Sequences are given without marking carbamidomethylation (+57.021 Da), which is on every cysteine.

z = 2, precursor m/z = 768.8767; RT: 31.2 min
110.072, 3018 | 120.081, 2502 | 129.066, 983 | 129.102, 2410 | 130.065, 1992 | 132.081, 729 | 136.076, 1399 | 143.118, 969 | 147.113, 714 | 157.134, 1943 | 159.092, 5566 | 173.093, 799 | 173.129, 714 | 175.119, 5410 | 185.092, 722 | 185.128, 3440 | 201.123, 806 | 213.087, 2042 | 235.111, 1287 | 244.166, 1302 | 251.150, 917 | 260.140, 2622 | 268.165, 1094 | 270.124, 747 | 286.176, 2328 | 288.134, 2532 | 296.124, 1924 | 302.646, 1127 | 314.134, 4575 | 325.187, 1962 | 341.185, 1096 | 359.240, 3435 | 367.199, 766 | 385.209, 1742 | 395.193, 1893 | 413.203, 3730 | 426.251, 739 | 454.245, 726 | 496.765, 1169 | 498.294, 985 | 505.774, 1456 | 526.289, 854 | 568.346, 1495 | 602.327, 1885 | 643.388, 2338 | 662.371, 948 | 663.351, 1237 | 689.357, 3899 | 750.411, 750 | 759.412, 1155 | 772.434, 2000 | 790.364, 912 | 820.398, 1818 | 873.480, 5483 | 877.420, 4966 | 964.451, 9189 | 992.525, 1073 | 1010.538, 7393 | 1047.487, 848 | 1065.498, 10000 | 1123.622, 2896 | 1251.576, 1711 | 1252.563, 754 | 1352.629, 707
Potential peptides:
* LATWTSGMSGADIAR, 0.99
Chemical formula: C65H105N19O22S
Precursor mass error: -0.9 ppm
Share of listed intensity explained: 47%
Backbone bonds with an ion: 10 of 14
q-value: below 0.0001
Protein: Paraplegin (EmuJ_000927200, A0A068YHB9)
Taxon: Echinococcus multilocularis
Residues whose order the peaks leave open: L1-A2, G10-D12, I13-A14
Peak identities: int GA at 129.066; a2 at 157.134; immonium W at 159.092; int AT at 173.093; y1 at 175.119; b2 at 185.128; int TW-CO at 260.140; b3-H2O at 268.165; int TW-H2O at 270.124; b3 at 286.176; int TW at 288.134; y3 at 359.240; b4-H2O at 454.245; y6 at 602.327; y7 at 689.357; y8 at 820.398; y9 at 877.420; y10 at 964.451; y11-H2O at 1047.487; y11 at 1065.498; y12 at 1251.576; y13 at 1352.629

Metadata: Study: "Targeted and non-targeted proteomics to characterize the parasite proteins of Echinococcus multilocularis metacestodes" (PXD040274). The material is from Echinococcus multilocularis. Sample details: material: metacestode vesicle tissue; method: nanoLC C18, Q Exactive, data-dependent label-free. Protein digestion was performed with trypsin. The method of fragmentation was HCD.